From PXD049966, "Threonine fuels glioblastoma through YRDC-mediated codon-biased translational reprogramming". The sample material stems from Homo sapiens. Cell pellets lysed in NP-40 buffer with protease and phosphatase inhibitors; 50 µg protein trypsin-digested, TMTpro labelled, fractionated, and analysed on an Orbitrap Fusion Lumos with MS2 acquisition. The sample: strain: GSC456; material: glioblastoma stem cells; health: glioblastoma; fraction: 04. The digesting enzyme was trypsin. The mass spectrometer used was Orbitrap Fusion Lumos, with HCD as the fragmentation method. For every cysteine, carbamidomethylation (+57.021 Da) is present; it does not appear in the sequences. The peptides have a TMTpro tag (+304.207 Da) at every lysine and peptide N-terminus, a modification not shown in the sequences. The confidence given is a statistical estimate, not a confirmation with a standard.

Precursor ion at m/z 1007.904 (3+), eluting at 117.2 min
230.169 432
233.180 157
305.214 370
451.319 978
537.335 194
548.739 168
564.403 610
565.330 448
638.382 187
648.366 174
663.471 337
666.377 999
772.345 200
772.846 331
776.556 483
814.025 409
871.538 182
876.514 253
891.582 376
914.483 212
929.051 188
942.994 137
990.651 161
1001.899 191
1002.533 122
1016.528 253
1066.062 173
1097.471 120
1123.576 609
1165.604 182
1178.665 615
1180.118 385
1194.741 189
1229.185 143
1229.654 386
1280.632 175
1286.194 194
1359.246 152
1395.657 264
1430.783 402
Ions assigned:
- 451.319: y1+
- 564.403: y2+
- 663.471: y3+
- 776.556: y4+
- 891.582: y5+
- 990.651: y6+
- 1194.741: y8+
- 814.025: y9++
- 871.538: y10++
- 929.051: y11++
- 1178.665: y16++
- 1229.185: y17++
- 565.330: b2+
- 666.377: b3+
- 876.514: b5+
- 1165.604: b8+
- 1280.632: b9+
- 1395.657: b10+
- 914.483: b11++
- 942.994: b12++
- 1016.528: b13++
- 1066.062: b14++
- 1123.576: b15++
- 1180.118: b16++
- 1229.654: b17++
- 1286.194: b18++
- 648.366: b3-H2O+
- 537.335: a2+
- 638.382: a3+
- 1001.899: prec-H2O+++
- 305.214: whole tag
Best candidate: PYTPISSDDDKGFVDLVIK, probability 99%
Bonds covered: 14 of 18 | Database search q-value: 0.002 | Measured neutral mass: 3020.690 Da